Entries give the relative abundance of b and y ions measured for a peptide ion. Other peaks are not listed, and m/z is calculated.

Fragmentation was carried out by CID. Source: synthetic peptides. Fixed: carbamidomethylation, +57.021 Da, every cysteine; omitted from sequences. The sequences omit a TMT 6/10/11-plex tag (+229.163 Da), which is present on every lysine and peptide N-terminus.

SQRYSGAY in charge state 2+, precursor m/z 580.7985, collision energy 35
182.081	18 <y1>;
253.118	9 <y2>;
310.140	6 <y3>;
317.202	9 <b1>;
382.716	10 <b4²⁺>;
397.172	4 <y4>;
426.232	17 <b5²⁺>;
445.261	20 <b2>;
454.743	33 <b6²⁺>;
490.262	100 <b7²⁺>;
560.235	11 <y5>;
601.362	9 <b3>;
716.336	8 <y6>;
764.425	1 <b4>;
844.395	11 <y7>;
851.457	3 <b5>;
908.479	6 <b6>;
979.516	10 <b7>

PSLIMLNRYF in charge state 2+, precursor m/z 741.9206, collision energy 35
329.150	6 <y2>;
414.255	16 <b2>;
485.251	7 <y3>;
527.339	32 <b3>;
577.849	100 <b8²⁺>;
578.813	16 <y9²⁺>;
599.294	16 <y4>;
640.423	55 <b4>;
659.381	43 <b9²⁺>;
712.378	23 <y5>;
771.464	40 <b5>;
843.418	29 <y6>;
884.548	25 <b6>;
956.502	28 <y7>;
998.591	13 <b7>;
1069.586	11 <y8>;
1154.692	2 <b8>;
1156.618	8 <y9>

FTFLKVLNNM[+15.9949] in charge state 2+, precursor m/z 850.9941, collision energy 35
280.096	4 <y2>;
377.239	24 <b1>;
394.139	6 <y3>;
478.286	16 <b2>;
507.223	6 <y4>;
548.352	66 <b5²⁺>;
597.886	77 <b6²⁺>;
606.292	6 <y5>;
625.355	23 <b3>;
654.428	98 <b7²⁺>;
662.878	10 <y9²⁺>;
711.450	74 <b8²⁺>;
738.439	35 <b4>;
768.471	100 <b9²⁺>;
963.549	18 <y6>;
1076.634	12 <y7>;
1095.697	34 <b5>;
1194.765	33 <b6>;
1223.702	11 <y8>;
1307.849	36 <b7>;
1324.750	16 <y9>;
1421.892	11 <b8>;
1535.935	1 <b9>

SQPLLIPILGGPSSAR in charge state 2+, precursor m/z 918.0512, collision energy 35
317.202	8 <b1>;
445.261	25 <b2>;
517.273	1 <y5>;
542.314	3 <b3>;
574.294	2 <y6>;
631.316	7 <y7>;
655.398	21 <b4>;
744.400	6 <y8>;
768.482	54 <b5>;
857.484	2 <y9>;
881.566	55 <b6>;
954.537	100 <y10>;
978.619	1 <b7>;
1067.621	29 <y11>;
1091.703	4 <b8>;
1180.705	14 <y12>;
1204.787	4 <b9>;
1261.808	2 <b10>;
1293.789	4 <y13>;
1318.830	2 <b11>;
1390.842	57 <y14>;
1502.914	2 <b13>;
1518.900	4 <y15>;
1660.984	2 <b15>

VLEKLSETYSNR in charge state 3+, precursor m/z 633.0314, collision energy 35
188.601	1 <y3²⁺>;
289.162	2 <y2>;
329.239	23 <b1>;
376.194	17 <y3>;
442.323	13 <b2>;
464.815	43 <b4²⁺>;
521.357	42 <b5²⁺>;
539.257	8 <y4>;
564.873	51 <b6²⁺>;
571.365	25 <b3>;
640.305	29 <y5>;
663.864	50 <y9²⁺>;
679.918	33 <b8²⁺>;
728.386	27 <y10²⁺>;
761.450	36 <b9²⁺>;
769.348	15 <y6>;
784.928	53 <y11²⁺>;
804.966	34 <b10²⁺>;
856.380	26 <y7>;
861.988	100 <b11²⁺>;
928.623	1 <b4>;
969.464	13 <y8>;
1041.707	2 <b5>;
1128.739	1 <b6>;
1257.782	1 <b7>;
1568.848	2 <y11>